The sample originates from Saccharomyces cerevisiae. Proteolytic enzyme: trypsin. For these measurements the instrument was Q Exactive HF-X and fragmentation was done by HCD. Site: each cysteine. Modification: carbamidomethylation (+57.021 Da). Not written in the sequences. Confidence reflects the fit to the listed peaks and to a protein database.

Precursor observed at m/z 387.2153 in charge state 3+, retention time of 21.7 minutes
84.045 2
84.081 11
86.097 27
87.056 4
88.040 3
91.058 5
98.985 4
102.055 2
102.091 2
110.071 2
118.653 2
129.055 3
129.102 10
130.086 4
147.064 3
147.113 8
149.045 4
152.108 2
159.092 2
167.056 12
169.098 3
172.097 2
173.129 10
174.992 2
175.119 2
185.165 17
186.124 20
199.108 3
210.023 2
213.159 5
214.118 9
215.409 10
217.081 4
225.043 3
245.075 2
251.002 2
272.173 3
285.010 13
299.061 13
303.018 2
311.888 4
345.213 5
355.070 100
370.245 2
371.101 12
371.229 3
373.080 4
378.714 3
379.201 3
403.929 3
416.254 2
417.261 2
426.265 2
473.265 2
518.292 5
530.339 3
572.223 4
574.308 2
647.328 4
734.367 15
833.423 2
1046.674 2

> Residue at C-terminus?
Lysine [K].

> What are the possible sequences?
- LVNVSEGEGKK - confident

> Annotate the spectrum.
y1+ = 147.113 | y5+ = 518.292 | y6+ = 647.328 | y7+ = 734.367 | y8+ = 833.423 | b2+ = 213.159 | b4+ = 426.265 | y1-H2O+ = 129.102 | y1-NH3+ = 130.086 | a2+ = 185.165 | immonium E-H2O = 84.045 | immonium K-NH3 = 84.081 | immonium L/I = 86.097 | immonium N = 87.056 | immonium E = 102.055